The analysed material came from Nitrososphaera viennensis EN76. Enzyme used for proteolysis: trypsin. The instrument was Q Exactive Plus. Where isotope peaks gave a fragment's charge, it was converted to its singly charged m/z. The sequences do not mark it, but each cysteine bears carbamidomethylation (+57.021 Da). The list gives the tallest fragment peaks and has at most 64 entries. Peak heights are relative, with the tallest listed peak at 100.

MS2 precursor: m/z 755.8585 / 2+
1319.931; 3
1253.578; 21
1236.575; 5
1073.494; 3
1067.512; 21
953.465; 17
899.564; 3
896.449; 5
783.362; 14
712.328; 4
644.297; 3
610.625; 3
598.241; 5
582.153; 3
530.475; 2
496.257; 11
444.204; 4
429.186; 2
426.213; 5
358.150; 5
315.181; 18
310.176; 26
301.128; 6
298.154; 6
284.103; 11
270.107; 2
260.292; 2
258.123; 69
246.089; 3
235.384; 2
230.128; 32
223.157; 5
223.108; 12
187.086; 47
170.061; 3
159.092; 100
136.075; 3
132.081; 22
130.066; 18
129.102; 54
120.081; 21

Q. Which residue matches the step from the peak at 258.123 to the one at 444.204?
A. That is a gap of 186.081, so it matches tryptophan (W) (residue mass 186.079).

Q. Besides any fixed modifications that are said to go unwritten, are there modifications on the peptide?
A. No, none.

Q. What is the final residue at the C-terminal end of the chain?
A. Tyrosine [Y].

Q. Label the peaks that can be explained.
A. 310.176 [y2 +KY], 496.257 [y3 +W], 712.328 [y5 +SE], 783.362 [y6 +A], 896.449 [y7 +I], 953.465 [y8 +G], 1067.512 [y9 +N], 1253.578 [y10 +W], 258.123 [b2 +AW], 444.204 [b3 +W], 1236.575 [y10-NH3], 598.241 [b5-NH3], 230.128 [a2], 301.128 [internal-WN], 315.181 [internal-WK], 358.150 [internal-WNG], 136.075 [Imm-Y], 159.092 [Imm-W]

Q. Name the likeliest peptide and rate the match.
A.
  AWWNGIASEWKY (almost certain)